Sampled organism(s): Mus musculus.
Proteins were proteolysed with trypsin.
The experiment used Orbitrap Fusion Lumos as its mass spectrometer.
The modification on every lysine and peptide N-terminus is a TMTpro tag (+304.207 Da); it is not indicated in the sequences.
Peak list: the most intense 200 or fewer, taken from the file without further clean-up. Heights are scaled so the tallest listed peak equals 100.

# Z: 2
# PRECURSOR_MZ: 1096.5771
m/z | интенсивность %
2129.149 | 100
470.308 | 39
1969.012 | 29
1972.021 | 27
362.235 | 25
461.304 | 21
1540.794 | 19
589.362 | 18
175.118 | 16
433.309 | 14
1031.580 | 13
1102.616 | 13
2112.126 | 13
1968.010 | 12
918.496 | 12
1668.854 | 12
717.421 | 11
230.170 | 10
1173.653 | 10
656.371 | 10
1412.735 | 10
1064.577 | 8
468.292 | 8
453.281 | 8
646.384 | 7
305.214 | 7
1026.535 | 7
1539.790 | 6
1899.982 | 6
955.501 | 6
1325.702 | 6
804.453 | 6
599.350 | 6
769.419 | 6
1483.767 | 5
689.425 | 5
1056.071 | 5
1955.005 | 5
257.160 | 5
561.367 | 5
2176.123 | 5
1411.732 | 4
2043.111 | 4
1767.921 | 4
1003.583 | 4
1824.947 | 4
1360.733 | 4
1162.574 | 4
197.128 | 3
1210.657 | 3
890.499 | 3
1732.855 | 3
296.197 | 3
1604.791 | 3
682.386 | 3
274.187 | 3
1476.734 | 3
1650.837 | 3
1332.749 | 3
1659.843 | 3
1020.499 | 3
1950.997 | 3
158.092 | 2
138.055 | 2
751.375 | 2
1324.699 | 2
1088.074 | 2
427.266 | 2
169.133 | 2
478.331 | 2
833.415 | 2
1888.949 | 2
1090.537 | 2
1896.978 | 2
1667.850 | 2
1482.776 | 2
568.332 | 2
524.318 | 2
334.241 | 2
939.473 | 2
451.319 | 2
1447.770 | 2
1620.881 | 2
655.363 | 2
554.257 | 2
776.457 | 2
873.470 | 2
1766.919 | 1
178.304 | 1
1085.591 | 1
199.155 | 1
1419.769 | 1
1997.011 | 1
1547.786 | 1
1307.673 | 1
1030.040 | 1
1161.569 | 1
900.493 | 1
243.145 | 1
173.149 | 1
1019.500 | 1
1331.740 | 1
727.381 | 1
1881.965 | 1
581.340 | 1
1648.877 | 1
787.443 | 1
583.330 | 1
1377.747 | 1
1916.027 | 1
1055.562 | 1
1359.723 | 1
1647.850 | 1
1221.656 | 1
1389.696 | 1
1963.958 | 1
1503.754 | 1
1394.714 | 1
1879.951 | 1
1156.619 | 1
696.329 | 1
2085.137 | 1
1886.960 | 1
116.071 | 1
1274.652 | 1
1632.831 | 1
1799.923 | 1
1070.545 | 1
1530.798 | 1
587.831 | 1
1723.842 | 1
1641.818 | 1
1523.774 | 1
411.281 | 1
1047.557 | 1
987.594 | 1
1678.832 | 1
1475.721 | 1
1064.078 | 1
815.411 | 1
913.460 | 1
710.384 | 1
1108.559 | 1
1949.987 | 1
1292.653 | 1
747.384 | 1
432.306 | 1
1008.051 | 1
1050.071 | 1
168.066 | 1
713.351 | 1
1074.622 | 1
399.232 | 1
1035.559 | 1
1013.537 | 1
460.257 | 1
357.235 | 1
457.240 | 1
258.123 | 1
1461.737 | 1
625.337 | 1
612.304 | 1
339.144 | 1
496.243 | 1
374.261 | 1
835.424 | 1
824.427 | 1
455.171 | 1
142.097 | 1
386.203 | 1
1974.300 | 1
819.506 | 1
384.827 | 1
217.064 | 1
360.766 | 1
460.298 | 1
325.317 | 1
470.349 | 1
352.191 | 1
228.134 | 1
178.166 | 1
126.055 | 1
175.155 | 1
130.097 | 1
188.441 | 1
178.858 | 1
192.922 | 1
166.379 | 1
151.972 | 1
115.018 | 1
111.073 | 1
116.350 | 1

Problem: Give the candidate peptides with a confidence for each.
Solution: GVQGASNLAAWSM(+15.99)EPVVR
ID confidence: very strong, 99%

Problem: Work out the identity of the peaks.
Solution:
mz,ion
470.308,y4
362.235,b1
461.304,b2
589.362,b3
175.118,y1
433.309,a2
1031.580,b8
1102.616,b9
918.496,b7
717.421,b5
1173.653,b10
1064.577,parent-CH4SO^2
453.281,y4-NH3
646.384,b4
305.214,cleaved tag
1026.535,y9-CH4SO
1539.790,y15-CH4SO
955.501,y8-CH4SO
804.453,b6
599.350,y5
769.419,y7-CH4SO
689.425,a5
257.160,y2-NH3
561.367,a3
1411.732,y13-CH4SO
1003.583,a8
1210.657,y11-CH4SO
890.499,a7
296.197,PVV internal
682.386,y6-CH4SO
274.187,y2
158.092,y1-NH3
1324.699,y12-CH4SO
833.415,y7
1090.537,y9
1667.850,y16-CH4SO
1482.776,y14-CH4SO
334.241,a1
776.457,a6
1766.919,y17-CH4SO
1085.591,b9-NH3
1161.569,y10
900.493,b7-H2O
1019.500,y8
1331.740,a11
581.340,y5-H2O
1359.723,b11
1156.619,b10-NH3
1274.652,y11
1475.721,y13
815.411,y7-H2O
1074.622,a9
386.203,ASNL internal